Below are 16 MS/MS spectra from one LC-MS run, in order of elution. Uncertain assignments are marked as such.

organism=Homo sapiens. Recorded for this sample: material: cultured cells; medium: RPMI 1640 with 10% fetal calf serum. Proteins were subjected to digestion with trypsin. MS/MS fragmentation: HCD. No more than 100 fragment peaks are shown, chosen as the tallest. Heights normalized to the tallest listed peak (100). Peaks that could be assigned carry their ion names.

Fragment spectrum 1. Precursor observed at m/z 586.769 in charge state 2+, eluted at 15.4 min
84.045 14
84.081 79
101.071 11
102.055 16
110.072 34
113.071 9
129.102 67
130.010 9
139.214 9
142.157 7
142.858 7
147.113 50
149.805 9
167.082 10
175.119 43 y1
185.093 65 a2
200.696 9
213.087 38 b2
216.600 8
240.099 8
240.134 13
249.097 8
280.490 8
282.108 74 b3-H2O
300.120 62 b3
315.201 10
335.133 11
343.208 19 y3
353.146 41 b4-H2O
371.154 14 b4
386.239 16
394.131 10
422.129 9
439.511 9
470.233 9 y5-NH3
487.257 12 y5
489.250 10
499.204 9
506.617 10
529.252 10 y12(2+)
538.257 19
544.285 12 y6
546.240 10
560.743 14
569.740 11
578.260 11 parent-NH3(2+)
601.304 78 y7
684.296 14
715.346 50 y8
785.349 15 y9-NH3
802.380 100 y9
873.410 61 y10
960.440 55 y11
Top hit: DPSASNGGGSPAR (99%)
Cleavages seen: 10 of 12

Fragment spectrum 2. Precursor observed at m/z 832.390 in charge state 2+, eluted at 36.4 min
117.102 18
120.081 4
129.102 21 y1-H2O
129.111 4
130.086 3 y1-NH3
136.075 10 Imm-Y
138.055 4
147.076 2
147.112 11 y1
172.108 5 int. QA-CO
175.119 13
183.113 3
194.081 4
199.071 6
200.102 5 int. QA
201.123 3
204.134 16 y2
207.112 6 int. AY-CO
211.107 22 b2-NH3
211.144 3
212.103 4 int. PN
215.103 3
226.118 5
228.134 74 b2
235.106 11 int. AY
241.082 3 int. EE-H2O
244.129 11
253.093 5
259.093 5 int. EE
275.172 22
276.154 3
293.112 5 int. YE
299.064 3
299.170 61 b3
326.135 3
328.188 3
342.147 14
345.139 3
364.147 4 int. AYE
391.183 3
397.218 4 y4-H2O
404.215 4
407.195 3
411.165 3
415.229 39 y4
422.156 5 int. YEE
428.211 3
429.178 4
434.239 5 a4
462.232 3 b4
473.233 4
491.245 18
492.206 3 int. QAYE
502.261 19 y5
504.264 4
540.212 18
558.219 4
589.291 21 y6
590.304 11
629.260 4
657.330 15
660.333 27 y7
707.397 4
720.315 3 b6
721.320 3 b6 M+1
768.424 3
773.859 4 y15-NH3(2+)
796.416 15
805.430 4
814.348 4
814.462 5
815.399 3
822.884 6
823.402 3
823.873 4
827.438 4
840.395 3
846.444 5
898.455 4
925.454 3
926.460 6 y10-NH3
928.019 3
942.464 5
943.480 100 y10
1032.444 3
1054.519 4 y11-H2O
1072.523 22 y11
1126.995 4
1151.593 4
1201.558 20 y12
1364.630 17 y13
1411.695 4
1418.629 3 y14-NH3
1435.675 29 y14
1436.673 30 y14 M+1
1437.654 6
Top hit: VQAYEEPSVASSPNGK via the M+1 peak (90%)
Cleavages seen: 11 of 15

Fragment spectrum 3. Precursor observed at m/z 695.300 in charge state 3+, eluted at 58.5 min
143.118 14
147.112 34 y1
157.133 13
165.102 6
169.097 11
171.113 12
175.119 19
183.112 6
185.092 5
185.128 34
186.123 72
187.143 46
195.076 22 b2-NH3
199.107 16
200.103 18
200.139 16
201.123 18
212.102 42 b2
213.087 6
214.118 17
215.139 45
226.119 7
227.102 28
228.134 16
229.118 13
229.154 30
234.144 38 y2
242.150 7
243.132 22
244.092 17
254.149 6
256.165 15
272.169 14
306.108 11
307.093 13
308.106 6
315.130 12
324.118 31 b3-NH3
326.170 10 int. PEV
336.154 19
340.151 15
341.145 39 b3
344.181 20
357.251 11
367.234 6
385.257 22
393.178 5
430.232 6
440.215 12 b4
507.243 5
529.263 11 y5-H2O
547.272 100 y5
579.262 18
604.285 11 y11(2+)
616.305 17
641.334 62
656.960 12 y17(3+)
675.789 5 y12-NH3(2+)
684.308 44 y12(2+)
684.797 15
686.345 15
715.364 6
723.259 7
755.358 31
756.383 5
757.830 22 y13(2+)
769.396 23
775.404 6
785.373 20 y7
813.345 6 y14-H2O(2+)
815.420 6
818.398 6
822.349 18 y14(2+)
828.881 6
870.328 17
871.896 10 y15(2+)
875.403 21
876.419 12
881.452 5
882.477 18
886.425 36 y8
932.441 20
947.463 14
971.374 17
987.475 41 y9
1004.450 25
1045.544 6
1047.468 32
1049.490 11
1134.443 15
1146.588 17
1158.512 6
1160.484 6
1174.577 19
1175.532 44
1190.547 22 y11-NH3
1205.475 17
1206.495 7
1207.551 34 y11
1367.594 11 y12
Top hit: NPEVEFC[Carbamidomethyl]GYTTTHPSESK via the M+1 peak (90%)
Cleavages seen: 13 of 17

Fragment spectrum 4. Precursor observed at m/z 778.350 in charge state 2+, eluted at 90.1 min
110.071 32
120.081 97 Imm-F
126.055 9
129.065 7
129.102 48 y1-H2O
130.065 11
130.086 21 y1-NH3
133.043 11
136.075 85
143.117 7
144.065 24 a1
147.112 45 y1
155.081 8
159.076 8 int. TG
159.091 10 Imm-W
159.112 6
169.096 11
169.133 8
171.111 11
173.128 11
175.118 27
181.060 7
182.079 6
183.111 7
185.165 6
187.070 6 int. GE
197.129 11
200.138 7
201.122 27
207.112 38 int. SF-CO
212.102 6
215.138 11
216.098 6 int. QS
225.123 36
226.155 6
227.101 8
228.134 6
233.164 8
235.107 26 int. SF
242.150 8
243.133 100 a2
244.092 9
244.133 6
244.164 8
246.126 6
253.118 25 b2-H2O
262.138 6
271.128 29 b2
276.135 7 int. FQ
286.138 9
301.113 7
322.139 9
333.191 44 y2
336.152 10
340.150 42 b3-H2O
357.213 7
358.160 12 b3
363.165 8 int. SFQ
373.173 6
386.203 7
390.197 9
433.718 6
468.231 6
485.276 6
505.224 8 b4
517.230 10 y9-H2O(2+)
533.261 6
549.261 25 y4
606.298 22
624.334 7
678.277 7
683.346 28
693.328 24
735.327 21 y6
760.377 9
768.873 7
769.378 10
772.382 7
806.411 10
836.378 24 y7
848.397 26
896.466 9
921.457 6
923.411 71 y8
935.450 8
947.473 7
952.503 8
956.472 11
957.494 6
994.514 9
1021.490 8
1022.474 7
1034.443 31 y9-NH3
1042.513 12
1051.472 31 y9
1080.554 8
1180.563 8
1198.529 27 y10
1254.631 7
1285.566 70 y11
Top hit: [Acetyl]-EVSFQSTGESEWK (99%)
Cleavages seen: 9 of 12

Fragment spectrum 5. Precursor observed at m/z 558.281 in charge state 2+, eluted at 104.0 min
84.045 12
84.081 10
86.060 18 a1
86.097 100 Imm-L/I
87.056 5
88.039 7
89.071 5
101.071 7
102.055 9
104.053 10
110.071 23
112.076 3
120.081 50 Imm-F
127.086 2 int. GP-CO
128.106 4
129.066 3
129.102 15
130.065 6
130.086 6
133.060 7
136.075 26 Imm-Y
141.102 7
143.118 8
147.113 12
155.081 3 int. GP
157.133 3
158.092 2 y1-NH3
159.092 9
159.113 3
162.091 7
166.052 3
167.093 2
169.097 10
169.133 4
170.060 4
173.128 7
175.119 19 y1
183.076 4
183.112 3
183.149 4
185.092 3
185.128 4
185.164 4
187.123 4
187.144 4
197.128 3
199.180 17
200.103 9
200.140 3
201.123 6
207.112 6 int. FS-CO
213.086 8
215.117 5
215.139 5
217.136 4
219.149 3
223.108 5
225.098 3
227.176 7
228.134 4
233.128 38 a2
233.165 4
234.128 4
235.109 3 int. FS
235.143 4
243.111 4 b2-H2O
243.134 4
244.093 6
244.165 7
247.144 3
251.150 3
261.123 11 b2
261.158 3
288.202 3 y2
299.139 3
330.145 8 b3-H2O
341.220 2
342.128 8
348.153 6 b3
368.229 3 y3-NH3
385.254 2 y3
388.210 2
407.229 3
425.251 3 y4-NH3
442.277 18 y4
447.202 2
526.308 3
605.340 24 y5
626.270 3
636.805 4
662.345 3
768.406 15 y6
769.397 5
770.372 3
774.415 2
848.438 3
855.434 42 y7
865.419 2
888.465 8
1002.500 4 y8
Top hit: [Acetyl]-AFSYYGPLR (99%)
Cleavages seen: 8 of 8

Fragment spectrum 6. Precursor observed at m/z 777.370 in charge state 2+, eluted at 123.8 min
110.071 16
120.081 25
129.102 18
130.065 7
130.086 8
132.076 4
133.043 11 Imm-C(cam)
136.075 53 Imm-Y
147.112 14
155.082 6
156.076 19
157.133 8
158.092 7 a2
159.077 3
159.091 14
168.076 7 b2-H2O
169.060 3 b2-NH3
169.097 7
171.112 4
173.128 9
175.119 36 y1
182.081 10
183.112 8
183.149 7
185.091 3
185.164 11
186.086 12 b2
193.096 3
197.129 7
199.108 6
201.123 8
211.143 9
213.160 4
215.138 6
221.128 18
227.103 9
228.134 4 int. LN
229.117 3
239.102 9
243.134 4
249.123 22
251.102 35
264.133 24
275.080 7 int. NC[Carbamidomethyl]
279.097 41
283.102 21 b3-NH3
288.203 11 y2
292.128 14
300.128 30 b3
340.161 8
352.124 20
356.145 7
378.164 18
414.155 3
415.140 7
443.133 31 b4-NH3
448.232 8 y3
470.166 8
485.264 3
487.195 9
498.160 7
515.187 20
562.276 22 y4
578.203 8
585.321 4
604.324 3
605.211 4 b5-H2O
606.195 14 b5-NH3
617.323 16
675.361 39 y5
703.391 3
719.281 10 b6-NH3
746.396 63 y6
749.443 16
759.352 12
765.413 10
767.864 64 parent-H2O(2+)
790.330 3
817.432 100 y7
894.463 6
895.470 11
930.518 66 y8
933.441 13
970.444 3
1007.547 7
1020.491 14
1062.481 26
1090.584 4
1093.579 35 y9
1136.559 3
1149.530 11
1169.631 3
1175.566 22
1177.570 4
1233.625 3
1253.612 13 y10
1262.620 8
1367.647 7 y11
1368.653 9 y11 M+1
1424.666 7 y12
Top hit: QGNC[Carbamidomethyl]YLAALNC[Carbamidomethyl]LR via the M+1 peak (90%)
Cleavages seen: 12 of 12

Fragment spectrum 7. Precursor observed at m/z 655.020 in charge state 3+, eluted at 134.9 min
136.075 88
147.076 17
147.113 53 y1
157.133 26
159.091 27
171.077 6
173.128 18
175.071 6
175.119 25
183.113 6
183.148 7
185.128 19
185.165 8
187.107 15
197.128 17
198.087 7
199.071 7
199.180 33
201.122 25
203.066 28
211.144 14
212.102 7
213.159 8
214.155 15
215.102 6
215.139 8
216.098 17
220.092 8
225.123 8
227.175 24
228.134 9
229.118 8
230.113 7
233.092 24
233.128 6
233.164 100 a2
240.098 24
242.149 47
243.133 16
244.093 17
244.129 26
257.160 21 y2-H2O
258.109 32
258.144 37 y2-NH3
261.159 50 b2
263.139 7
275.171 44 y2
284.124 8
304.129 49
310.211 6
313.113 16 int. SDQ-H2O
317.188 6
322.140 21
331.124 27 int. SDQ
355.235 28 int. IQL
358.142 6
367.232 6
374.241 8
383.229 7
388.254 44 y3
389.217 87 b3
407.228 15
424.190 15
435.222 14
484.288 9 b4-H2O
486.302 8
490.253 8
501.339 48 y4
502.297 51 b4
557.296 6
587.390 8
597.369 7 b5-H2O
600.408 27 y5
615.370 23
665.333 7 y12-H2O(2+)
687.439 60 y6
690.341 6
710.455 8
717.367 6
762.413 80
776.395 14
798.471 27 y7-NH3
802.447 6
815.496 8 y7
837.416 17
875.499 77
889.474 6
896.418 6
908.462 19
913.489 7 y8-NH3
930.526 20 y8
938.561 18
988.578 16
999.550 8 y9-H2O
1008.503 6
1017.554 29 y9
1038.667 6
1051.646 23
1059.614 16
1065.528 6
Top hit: FIQLLSDQSDQSVLIQK via the M+1 peak (60%); alternatively FIQLLSDQ[Deamidated]SDQSVLIQK (25%)
The extra dalton could be deamidation or an isotope peak.

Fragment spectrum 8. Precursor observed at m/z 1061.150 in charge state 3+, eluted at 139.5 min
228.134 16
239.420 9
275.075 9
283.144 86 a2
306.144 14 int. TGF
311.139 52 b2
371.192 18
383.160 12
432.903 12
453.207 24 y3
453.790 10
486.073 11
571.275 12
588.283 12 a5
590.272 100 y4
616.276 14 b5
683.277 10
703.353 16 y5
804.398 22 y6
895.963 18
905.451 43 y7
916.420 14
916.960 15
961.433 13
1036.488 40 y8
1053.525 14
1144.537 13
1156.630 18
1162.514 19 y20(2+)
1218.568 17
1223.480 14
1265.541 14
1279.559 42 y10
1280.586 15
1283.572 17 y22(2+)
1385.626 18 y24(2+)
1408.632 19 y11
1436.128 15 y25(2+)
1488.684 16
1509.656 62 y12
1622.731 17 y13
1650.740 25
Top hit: FYTGFEIN[Deamidated]DQTGNALTENEMTTIHYDR (30%); alternatively FYTGFEINDQTGN[Deamidated]ALTENEMTTIHYDR (25%); alternatively FYTGFEINDQ[Deamidated]TGNALTENEMTTIHYDR (20%); alternatively FYTGFEINDQTGNALTENEMTTIHYDR via the M+1 peak (10%)

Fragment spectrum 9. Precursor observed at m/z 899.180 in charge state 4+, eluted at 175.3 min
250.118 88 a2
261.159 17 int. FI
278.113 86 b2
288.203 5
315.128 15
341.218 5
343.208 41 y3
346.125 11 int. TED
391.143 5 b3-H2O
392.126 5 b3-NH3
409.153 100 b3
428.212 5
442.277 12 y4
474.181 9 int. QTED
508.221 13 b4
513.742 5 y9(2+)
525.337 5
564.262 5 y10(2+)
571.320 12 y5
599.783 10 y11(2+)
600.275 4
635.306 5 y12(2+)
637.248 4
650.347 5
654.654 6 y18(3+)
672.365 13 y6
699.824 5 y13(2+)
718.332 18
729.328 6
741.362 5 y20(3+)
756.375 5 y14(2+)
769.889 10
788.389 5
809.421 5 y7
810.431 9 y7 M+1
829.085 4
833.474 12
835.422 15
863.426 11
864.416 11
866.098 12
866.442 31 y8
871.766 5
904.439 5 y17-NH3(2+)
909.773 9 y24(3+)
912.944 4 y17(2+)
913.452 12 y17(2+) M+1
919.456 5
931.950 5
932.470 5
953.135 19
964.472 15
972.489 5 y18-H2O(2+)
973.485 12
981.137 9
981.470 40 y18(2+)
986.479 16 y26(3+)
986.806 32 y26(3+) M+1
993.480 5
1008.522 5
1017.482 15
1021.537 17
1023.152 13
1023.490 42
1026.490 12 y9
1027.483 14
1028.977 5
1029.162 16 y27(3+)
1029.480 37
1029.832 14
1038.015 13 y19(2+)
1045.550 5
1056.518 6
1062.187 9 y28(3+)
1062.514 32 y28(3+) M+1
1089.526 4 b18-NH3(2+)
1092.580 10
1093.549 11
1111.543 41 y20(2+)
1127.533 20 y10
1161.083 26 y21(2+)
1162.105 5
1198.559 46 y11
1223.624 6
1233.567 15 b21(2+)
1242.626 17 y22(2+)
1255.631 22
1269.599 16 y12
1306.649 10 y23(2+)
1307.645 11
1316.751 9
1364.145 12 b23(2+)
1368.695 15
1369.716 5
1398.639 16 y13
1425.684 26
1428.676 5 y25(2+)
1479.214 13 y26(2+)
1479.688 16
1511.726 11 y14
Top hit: NYMVQTEDQYVFIHEALLEAATC[Carbamidomethyl]GHTEVPAR via the M+1 peak (90%)
Cleavages seen: 25 of 30

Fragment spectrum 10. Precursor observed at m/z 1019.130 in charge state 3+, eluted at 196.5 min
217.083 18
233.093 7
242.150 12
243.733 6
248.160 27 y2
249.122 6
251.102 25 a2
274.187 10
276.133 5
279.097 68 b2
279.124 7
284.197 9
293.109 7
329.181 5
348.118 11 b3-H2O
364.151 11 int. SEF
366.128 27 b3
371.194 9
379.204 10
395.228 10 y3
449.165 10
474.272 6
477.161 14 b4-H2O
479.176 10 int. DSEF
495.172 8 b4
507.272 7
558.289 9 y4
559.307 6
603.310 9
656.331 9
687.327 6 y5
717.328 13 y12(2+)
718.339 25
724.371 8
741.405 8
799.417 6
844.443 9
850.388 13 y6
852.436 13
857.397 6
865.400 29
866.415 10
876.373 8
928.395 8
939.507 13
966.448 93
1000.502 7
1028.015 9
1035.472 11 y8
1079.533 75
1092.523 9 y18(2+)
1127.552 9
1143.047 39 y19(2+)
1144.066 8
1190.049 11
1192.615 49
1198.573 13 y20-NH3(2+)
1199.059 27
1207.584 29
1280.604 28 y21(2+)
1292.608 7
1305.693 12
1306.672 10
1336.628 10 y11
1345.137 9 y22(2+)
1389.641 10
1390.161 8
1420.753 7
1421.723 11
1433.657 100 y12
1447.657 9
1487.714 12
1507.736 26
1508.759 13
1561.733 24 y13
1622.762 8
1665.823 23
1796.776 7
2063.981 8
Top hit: YDSEFQTMLQHLQPTAENAYEYFTK via the M+1 peak (90%)
Cleavages seen: 14 of 24

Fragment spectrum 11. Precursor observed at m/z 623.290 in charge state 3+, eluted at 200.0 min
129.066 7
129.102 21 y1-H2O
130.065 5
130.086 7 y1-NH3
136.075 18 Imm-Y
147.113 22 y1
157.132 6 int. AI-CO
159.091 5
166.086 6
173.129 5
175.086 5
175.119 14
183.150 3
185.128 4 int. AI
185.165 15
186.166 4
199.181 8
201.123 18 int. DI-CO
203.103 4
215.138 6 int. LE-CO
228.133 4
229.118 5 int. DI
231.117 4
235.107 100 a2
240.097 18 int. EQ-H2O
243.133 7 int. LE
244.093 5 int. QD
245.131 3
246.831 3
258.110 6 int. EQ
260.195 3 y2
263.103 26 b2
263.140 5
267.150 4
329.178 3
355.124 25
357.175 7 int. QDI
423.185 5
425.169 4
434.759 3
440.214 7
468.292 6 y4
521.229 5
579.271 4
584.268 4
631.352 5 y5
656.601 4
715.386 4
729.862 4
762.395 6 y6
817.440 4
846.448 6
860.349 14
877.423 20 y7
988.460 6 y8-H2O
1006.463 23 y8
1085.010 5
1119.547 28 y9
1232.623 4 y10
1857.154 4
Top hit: DFEQDILEDMYHAIK via the M+1 peak (90%)
Cleavages seen: 10 of 14

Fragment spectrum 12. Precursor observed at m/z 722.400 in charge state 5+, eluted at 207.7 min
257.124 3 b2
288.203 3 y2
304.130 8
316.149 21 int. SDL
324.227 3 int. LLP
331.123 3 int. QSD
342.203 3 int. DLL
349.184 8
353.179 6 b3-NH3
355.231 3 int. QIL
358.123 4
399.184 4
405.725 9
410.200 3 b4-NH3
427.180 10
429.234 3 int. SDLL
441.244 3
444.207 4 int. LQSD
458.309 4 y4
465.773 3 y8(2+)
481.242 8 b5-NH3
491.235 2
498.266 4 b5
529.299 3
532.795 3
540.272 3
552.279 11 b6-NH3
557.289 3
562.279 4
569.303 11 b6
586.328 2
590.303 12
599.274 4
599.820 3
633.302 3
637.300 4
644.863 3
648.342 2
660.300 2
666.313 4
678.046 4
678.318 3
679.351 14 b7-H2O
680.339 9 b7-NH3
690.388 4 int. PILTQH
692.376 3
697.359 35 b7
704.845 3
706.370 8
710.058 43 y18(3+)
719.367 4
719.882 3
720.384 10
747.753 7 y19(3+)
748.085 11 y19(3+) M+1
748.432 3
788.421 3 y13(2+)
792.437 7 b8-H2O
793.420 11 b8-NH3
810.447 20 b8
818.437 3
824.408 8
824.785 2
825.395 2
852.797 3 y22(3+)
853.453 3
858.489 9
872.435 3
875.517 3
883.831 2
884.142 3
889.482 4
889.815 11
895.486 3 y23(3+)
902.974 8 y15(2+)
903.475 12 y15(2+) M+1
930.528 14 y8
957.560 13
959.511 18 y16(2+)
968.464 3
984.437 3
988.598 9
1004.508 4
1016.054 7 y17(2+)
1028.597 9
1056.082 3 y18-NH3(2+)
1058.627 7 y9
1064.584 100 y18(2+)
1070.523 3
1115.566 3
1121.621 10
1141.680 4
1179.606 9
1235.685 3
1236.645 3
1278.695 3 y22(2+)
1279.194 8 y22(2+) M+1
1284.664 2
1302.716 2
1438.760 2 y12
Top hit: QQLGAAQILQSDLLPILTQHHQDKPLFDAVIR via the M+1 peak (85%); alternatively QQLGAAQILQ[Deamidated]SDLLPILTQHHQDKPLFDAVIR (5%)
The extra dalton could be deamidation or an isotope peak.
Cleavages seen: 18 of 31

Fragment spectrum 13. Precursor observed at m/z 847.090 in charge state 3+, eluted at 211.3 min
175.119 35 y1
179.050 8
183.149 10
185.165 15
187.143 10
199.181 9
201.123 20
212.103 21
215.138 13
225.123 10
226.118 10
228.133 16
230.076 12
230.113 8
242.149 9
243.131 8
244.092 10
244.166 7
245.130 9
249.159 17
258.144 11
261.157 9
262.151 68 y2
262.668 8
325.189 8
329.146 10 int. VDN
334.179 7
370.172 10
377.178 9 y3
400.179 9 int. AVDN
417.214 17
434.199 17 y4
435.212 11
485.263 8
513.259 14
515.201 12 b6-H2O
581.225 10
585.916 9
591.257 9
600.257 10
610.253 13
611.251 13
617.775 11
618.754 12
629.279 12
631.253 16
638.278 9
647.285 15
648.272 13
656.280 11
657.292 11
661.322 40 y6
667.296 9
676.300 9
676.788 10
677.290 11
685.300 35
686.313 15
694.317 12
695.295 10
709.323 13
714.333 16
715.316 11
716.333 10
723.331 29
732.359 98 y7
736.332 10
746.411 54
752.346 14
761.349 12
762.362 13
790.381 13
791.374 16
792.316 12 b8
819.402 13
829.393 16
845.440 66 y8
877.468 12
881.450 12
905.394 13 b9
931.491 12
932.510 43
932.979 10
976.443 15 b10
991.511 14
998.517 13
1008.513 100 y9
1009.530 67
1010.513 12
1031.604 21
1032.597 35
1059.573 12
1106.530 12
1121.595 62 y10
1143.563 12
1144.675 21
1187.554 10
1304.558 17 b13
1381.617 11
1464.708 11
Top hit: DGSTATC[Carbamidomethyl]VLAVDNILYIANLGDSR via the M+1 peak (90%)
Cleavages seen: 13 of 23

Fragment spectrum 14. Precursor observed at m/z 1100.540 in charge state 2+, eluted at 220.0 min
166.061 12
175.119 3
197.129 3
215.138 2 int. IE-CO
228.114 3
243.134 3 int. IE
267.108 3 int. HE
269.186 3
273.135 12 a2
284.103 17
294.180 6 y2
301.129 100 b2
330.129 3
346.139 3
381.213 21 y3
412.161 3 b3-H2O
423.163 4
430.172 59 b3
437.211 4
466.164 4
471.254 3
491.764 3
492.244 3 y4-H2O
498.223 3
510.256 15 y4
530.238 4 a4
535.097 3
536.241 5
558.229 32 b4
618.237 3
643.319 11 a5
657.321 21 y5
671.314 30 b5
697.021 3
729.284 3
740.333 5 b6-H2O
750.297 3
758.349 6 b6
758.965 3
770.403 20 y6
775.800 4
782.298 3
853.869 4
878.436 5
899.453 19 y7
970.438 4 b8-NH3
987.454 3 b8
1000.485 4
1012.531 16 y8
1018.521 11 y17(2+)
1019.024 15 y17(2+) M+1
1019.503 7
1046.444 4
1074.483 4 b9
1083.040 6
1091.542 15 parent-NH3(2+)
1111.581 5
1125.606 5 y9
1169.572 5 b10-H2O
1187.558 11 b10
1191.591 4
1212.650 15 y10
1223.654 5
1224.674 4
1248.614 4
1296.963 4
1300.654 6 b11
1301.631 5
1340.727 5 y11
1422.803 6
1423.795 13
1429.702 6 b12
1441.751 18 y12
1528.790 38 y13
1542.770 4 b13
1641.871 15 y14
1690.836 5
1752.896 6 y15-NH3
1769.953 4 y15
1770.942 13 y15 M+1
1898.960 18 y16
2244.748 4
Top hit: YHEQLSTQSLIELFESFK via the M+1 peak (90%)
Cleavages seen: 16 of 17

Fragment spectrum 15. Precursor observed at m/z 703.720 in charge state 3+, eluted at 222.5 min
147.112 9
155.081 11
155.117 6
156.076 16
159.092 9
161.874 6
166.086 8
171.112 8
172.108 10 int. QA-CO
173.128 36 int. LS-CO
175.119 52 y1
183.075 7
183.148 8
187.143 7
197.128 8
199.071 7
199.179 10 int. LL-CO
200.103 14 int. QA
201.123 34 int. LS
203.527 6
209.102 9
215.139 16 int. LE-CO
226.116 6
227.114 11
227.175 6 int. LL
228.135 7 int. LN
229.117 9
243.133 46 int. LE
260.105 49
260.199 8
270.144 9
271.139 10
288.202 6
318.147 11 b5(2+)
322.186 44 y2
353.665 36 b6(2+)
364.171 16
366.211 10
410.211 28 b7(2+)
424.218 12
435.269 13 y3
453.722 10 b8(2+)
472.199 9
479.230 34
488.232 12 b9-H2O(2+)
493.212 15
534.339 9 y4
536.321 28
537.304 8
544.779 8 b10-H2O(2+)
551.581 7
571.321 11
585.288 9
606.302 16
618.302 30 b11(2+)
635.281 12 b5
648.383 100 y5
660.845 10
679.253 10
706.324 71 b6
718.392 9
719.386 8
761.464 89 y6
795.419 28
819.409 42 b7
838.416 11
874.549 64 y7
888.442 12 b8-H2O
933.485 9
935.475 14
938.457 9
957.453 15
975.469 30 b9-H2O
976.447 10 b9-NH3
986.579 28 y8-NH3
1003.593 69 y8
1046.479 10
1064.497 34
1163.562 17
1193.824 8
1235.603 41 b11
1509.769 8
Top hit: [Acetyl]-AQHQQALSSLELLNVLFR (99%)
Cleavages seen: 12 of 17

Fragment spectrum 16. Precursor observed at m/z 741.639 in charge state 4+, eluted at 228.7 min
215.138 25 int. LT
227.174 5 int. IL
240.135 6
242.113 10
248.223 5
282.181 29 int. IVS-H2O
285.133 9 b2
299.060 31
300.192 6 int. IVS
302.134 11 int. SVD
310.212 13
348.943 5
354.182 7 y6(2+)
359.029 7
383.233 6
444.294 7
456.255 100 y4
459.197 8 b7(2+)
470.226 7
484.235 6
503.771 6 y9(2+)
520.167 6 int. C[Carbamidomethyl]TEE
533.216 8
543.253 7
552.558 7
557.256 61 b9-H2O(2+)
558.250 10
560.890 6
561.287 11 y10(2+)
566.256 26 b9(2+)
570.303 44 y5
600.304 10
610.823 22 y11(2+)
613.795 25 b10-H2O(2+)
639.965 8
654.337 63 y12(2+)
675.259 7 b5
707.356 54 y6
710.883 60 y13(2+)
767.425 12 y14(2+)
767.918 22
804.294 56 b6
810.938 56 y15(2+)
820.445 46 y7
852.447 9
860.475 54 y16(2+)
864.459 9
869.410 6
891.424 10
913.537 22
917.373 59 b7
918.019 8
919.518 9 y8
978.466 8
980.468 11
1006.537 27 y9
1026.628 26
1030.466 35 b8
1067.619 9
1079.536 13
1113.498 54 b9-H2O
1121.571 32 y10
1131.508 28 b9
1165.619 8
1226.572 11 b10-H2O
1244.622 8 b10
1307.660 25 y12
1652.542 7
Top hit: FHC[Carbamidomethyl]TEEILTIVSLLSVDSVLHNPPSR (99%)
Cleavages seen: 19 of 25